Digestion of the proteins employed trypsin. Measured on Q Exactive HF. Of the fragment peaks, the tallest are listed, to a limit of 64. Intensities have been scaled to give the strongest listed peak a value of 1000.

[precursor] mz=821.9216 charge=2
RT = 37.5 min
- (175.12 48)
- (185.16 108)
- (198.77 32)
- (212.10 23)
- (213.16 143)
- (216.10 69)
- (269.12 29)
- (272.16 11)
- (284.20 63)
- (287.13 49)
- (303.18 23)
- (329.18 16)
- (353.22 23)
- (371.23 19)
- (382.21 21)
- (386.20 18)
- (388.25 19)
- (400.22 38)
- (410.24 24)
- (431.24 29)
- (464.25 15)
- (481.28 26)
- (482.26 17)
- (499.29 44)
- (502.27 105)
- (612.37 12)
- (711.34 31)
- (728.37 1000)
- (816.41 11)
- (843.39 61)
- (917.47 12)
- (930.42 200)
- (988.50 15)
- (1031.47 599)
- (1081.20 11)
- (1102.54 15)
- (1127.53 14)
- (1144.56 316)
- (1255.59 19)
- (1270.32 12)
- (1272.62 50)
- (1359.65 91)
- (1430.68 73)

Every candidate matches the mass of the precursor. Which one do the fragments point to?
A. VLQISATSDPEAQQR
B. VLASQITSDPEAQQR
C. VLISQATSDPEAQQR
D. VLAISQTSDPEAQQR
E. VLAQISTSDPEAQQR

Which one? B, VLASQITSDPEAQQR. Matched b and y ions stand at 11 for A, 17 for B, 11 for C, 13 for D and 13 for E.

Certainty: confident, 99%
Fragment assignments: 175.12: y1, 185.16: a2, 213.16: b2, 216.10: int(SQ), 269.12: int(ASQ-H2O), 272.16: int(LAS), 284.20: b3, 287.13: int(ASQ), 303.18: y2, 329.18: int(SQI), 353.22: b4-H2O, 371.23: b4, 400.22: int(LASQ), 431.24: y3, 481.28: b5-H2O, 482.26: b5-NH3, 499.29: b5, 502.27: y4, 612.37: b6, 711.34: y6-NH3, 728.37: y6, 843.39: y7, 930.42: y8, 1031.47: y9, 1127.53: y10-NH3, 1144.56: y10, 1255.59: y11-NH3, 1272.62: y11, 1359.65: y12, 1430.68: y13